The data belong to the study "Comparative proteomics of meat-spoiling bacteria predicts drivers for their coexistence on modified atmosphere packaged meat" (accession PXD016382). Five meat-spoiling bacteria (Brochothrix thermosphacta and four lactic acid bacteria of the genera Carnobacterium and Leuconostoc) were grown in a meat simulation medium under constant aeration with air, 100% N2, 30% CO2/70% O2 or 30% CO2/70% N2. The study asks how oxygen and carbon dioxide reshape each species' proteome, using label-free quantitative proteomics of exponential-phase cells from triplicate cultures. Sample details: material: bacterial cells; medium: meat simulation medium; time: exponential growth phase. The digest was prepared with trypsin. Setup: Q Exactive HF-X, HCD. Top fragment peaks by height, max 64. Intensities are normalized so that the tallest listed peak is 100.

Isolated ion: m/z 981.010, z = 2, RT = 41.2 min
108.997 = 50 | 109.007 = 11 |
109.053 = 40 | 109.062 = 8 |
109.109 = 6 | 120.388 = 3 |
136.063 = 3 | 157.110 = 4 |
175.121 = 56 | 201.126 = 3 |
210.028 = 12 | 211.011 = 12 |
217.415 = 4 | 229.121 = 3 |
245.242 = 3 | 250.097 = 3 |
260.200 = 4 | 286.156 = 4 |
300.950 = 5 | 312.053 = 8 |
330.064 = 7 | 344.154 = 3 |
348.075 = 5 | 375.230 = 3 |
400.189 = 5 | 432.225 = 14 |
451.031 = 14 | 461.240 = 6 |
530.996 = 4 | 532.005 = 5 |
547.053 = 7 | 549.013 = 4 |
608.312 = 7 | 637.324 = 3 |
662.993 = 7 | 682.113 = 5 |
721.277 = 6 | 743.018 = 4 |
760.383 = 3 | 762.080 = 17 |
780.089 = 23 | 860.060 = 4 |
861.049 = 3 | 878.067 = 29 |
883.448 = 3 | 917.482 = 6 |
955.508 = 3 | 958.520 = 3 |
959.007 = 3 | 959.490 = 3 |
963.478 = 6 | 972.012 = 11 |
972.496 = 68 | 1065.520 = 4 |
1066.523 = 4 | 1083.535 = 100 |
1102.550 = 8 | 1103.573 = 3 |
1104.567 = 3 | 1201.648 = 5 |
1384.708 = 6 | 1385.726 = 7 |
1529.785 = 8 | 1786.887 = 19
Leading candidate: REQVNQSIFVAQEAADR (highly likely)
Modifications: none | Molecular formula: C82H133N27O29 | Calculated monoisotopic mass: 1959.9763 Da | Bonds covered: 5 of 16 | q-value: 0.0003 | Precursor neutral mass: 1960.005 Da
Peaks accounted for:
972.496 → precursor-NH3²⁺
175.121 → y1
1786.887 → b16
432.225 → y4
972.012 → precursor-H2O²⁺
1102.550 → y10-NH3
1529.785 → b13
1201.648 → b10
400.189 → AQEA internal
157.110 → y1-H2O
286.156 → b2
955.508 → b8